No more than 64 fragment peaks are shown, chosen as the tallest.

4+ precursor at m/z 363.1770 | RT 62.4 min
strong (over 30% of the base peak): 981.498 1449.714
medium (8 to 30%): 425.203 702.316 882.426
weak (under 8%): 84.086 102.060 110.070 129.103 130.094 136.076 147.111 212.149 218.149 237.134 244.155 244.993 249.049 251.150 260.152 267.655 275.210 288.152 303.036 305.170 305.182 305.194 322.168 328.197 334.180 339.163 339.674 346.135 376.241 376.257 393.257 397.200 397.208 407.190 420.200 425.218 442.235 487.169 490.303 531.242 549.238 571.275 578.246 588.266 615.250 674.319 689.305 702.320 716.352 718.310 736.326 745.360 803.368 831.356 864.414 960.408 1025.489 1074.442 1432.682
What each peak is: 147.111 = y1; 275.210 = y2; 376.257 = y3; 490.303 = y4; 1025.489 = y8; 288.152 = b2; 425.203 = b3; 588.266 = b4; 702.316 = b5; 831.356 = b6; 960.408 = b7; 1074.442 = b8; 129.103 = y1-H2O; 407.190 = b3-H2O; 260.152 = a2; 397.208 = a3; 674.319 = a5; 803.368 = a6; 110.070 = H immonium; 136.076 = Y immonium
Possible peptides:
* RMHYNEENTKK 99%
Mods: none; Monoisotopic mass: 1448.6830 Da; Precursor mass error: -2.9 ppm; Intensity explained: 26%; Residues whose order the peaks leave open: R1-M2

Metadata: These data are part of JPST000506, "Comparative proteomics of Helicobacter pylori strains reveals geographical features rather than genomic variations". Recorded for this sample: organism: Helicobacter pylori. Digestion protease: trypsin.